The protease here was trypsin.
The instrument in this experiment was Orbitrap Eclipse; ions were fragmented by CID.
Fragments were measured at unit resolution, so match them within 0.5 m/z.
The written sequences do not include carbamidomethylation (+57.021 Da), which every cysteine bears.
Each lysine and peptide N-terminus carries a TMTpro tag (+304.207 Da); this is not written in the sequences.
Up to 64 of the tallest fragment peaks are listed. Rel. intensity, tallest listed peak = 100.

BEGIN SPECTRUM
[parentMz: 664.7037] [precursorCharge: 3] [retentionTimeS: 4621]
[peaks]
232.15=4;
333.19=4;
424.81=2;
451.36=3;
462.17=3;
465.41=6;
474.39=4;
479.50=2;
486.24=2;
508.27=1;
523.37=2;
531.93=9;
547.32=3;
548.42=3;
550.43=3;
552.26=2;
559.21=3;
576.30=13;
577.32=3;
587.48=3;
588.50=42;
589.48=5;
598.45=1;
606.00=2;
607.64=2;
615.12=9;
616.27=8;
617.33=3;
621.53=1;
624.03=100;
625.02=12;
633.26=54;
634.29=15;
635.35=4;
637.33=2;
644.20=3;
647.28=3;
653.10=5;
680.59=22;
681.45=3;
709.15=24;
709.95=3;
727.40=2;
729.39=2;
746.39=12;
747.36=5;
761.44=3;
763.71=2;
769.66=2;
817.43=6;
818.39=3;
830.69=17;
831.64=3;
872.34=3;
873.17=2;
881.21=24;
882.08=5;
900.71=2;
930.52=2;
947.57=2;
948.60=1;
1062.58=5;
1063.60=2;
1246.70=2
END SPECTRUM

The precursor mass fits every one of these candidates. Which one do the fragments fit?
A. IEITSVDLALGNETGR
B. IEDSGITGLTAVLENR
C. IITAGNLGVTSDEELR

Answer: A
For the b and y ions, the match counts are 16 for A, 1 for B and 4 for C.

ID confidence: 99%
Fragment annotation: b9++ at 624.03 | y6 at 633.26 | b8++ at 588.50 | b11++ at 709.15 | b14++ at 881.21 | b10++ at 680.59 | b13++ at 830.69 | y6 isotope at 634.29 | y5 at 576.30 | y7 at 746.39 | b7++ at 531.93 | b9-H2O++ at 615.12 | y8 at 817.43 | b7 at 1062.58 | y7 isotope at 747.36 | y2 at 232.15 | y3 at 333.19 | y5 isotope at 577.32 | b4 at 761.44 | b2 at 547.32 | y4 at 462.17 | y5-NH3 at 559.21 | y8 isotope at 818.39 | b7 isotope at 1063.60 | b6 at 947.57 | y7-NH3 at 729.39 | y9 at 930.52 | b9 at 1246.70 | b6 isotope at 948.60